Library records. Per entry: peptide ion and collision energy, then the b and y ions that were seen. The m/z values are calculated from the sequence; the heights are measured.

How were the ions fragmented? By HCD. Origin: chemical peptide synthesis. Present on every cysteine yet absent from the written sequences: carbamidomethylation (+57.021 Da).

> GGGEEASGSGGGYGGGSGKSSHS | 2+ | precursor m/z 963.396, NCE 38
115.050;23 b2
172.072;39 b3
243.109;100 y2
301.114;70 b4
330.141;51 y3
417.173;61 y4
430.157;33 b5
501.194;18 b6
512.228;4 y11(2+)
540.739;3 y12(2+)
545.268;29 y5
569.250;2 y13(2+)
588.226;10 b7
597.760;8 y14(2+)
602.289;51 y6
645.247;5 b8
669.787;6 y16(2+)
689.321;28 y7
713.303;8 y17(2+)
732.279;4 b9
746.343;32 y8
748.822;5 y18(2+)
789.301;2 b10
803.364;40 y9
813.343;2 y19(2+)
860.386;88 y10
1023.449;25 y11
1080.470;25 y12
1137.492;27 y13
1194.513;45 y14
1281.545;25 y15
1338.567;43 y16
1425.599;42 y17
1496.636;18 y18
1625.679;3 y19

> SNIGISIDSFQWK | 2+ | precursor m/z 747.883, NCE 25
147.113;4 y1
202.082;55 b2
315.166;16 b3
333.192;8 y2
372.188;33 b4
461.251;4 y3
485.272;19 b5
562.293;2 y9(2+)
572.304;5 b6
590.803;1 y10(2+)
608.319;3 y4
647.346;16 y11(2+)
685.388;1 b7
695.351;9 y5
704.367;1 y12(2+)
800.415;2 b8
810.378;25 y6
887.447;1 b9
923.462;21 y7
1010.494;100 y8
1034.515;1 b10
1123.578;14 y9
1162.574;3 b11
1180.600;58 y10
1293.684;6 y11
1348.653;1 b12

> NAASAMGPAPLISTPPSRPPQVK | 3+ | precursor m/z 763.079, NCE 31
147.113;15 y1
186.087;87 b2
257.124;65 b3
344.156;25 b4
415.194;18 b5
503.296;23 y9(2+)
568.345;24 y5
758.946;56 y14(2+)
842.991;35 y16(2+)
871.502;51 y17(2+)
908.531;8 y8
937.022;14 y18(2+)
972.540;10 y19(2+)
1005.584;100 y9
1016.056;14 y20(2+)
1106.632;15 y10
1193.664;50 y11
1306.748;13 y12
1516.885;13 y14

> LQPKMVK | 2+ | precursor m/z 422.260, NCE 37
147.113;100 y1
242.150;26 b2
246.181;26 y2
253.162;11 y4(2+)
301.688;6 y5(2+)
377.222;54 y3
505.317;11 y4
602.369;59 y5

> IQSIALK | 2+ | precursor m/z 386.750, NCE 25
147.113;8 y1
242.150;27 b2
260.197;8 y2
329.182;3 b3
330.208;4 y6(2+)
331.234;11 y3
442.266;1 b4
444.318;5 y4
513.303;2 b5
531.350;100 y5
659.409;62 y6

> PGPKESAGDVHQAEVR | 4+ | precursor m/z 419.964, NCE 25
155.081;14 b2
175.119;7 y1
190.618;2 b4(2+)
252.134;1 b3
255.140;13 b5(2+)
274.187;23 y2
298.656;8 b6(2+)
301.666;5 y5(2+)
334.174;8 b7(2+)
359.177;13 b11(3+)
361.184;2 y10(3+)
362.685;1 b8(2+)
370.196;24 y6(2+)
380.229;5 b4
390.195;3 y11(3+)
401.863;17 b12(3+)
403.230;9 y3
419.730;100 y7(2+)
425.542;4 b13(3+)
468.557;5 b14(3+)
469.733;6 b10(2+)
474.267;31 y4
475.908;3 y13(3+)
477.244;9 y8(2+)
505.754;74 y9(2+)
508.258;38 y14(3+)
509.272;5 b5
527.266;92 y15(3+)
538.262;14 b11(2+)
541.273;31 y10(2+)
584.789;32 y11(2+)
596.304;3 b6
602.326;41 y5
649.310;11 y12(2+)
667.341;3 b7
713.358;4 y13(2+)
739.385;6 y6
839.389;6 b9
938.458;5 b10

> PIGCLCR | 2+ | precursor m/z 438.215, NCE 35
175.119;69 y1
211.144;15 b2
268.166;7 b3
448.234;5 y3
608.264;5 y4
665.286;100 y5
701.311;6 b6
778.370;37 y6

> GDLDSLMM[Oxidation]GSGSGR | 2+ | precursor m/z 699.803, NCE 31
173.056;7 b2
175.119;5 y1
232.140;8 y2
286.140;18 b3
319.172;6 y3
376.194;21 y4
399.665;10 y8(2+)
401.167;14 b4
456.207;2 y9(2+)
463.226;14 y5
488.199;14 b5
499.723;2 y10(2+)
520.247;75 y6
601.283;10 b6
613.779;2 y12(2+)
667.283;68 y7
732.323;2 b7
798.323;100 y8
911.407;36 y9
998.439;40 y10
1113.466;31 y11

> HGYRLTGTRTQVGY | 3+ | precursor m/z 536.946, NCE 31
182.081;23 y1
195.088;7 b2
239.103;21 y2
257.630;5 b4(2+)
314.172;1 b5(2+)
338.171;2 y3
358.151;1 b3
364.696;2 b6(2+)
393.206;1 b7(2+)
521.781;2 b9(2+)
572.305;5 b10(2+)
626.344;2 y11(2+)
627.336;1 b5
636.334;14 b11(2+)
685.868;14 b12(2+)
707.875;13 y12(2+)
714.379;30 b13(2+)
723.378;3 y6
728.384;2 b6
736.386;100 y13(2+)
824.426;1 y7
881.448;3 y8
982.495;1 y9
1095.579;1 y10

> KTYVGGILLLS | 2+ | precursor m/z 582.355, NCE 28
106.050;5 y1
219.134;33 y2
230.150;1 b2
332.218;2 y3
360.208;2 b7(2+)
393.213;1 b3
416.750;17 b8(2+)
445.302;1 y4
473.292;13 b9(2+)
492.282;5 b4
529.834;2 b10(2+)
549.303;1 b5
606.325;2 b6
672.429;1 y7
719.409;22 b7
771.497;1 y8
832.493;61 b8
945.577;100 b9
1058.661;5 b10

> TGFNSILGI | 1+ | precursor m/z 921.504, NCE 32
159.076;11 b2
189.123;5 y2
302.207;22 y3
306.145;56 b3
420.188;100 b4
507.220;93 b5
620.304;55 b6
733.388;24 b7
790.409;14 b8

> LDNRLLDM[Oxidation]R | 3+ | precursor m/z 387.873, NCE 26
175.119;2 y1
229.118;4 b2
250.135;2 b4(2+)
306.677;1 b5(2+)
322.154;32 y2
410.229;1 y6(2+)
420.732;1 b7(2+)
437.181;9 y3
467.250;40 y7(2+)
494.250;1 b8(2+)
499.262;5 b4
524.764;100 y8(2+)
550.265;4 y4
612.346;23 b5
663.349;2 y5
725.430;1 b6

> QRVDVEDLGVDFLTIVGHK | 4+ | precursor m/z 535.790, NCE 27
147.113;12 y1
250.135;11 b4(2+)
341.193;18 y3
364.190;13 b6(2+)
421.704;29 b7(2+)
433.587;15 y12(3+)
440.262;11 y4
499.262;54 b4
515.290;22 y9(2+)
553.346;14 y5
564.824;16 y10(2+)
593.335;100 y11(2+)
598.331;41 b5
649.877;17 y12(2+)
654.393;40 y6
707.390;48 y13(2+)
727.373;14 b6
767.477;26 y7
842.400;61 b7
914.546;19 y8
1029.573;33 y9
1185.663;10 y11

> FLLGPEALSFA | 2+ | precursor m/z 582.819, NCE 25
237.123;100 y2
261.160;57 b2
324.155;34 y3
657.361;12 b6
728.398;57 b7
791.393;14 y8
841.482;19 b8
928.514;45 b9